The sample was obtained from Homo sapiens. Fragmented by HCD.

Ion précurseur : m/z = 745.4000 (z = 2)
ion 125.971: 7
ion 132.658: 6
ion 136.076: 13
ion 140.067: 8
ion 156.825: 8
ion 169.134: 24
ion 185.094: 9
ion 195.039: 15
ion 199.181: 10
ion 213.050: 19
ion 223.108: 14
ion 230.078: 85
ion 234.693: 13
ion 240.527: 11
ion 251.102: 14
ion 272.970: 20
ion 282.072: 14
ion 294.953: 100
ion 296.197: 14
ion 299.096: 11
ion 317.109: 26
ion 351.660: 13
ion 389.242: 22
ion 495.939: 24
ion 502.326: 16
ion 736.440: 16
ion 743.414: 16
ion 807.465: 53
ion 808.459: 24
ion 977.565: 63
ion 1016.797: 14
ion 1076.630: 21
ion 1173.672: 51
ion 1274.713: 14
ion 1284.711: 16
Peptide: NDSPVGLAAYILEK
Confidence: 0.99
Mods: none
Mass error: +2.0 ppm
Bond coverage: 7 of 13
From protein: Epoxide hydrolase 1 (EPHX1, P07099)
Residues: 315-328
Organism: Homo sapiens
Neutral mass: 1488.785 Da
Marked peaks: y3 = 389.242; y4 = 502.326; y7 = 807.465; y9 = 977.565; y10 = 1076.630; y11 = 1173.672; b2 = 230.078; b3 = 317.109; b2-NH3 = 213.050; b3-H2O = 299.096; SP internal = 185.094; imm. Y = 136.076